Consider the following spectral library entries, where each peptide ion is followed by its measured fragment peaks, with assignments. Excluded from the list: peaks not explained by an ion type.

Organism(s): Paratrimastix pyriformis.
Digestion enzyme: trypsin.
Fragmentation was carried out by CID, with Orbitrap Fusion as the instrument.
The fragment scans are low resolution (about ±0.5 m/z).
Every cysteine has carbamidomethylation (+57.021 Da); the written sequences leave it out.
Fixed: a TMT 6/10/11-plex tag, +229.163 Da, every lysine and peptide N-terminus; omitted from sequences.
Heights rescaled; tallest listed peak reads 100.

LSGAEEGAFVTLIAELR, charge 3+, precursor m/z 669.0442
288.2	8	y2
417.3	27	y3
488.4	34	y4
546.1	19	b9^2+
558.4	8	b4
601.3	22	y5
646.5	19	b11^2+
660.3	100	y12^2+
693.9	93	b12-H2O^2+
702.9	8	b12^2+
750.6	38	b13-H2O^2+
759.8	69	b13^2+ or y14^2+
795.3	66	b14^2+
815.5	18	y7
944.6	9	b8
Confidence in the match: 99%

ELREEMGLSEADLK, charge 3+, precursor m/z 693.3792
376.2	15	y1
377.1	3	y1 iso1
379.2	3	b4^2+
489.3	43	y2
490.5	17	y2 iso1
537.9	9	b7^2+
594.5	14	b8^2+
604.3	21	y3
605.3	6	y3 iso1
638.1	19	b9^2+
675.4	22	y4
676.4	7	y4 iso1
687.6	12	prec-H2O^3+
738.1	15	b11^2+
795.8	100	b12^2+
852.3	10	b13^2+ or y13-NH3^2+
860.7	12	y13^2+
891.4	9	y6
Confidence in the match: 99%

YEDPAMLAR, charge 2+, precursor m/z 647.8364
393.2	3	b1
522.2	5	b2
637.2	100	b3
638.1	6	b3 iso1
638.9	7	prec-H2O^2+
658.3	97	y6
659.5	6	y6 iso1
773.4	3	y7
805.3	5	b5
902.4	3	y8
936.4	5	b6
1049.5	2	b7
1120.6	5	b8
Confidence in the match: 99%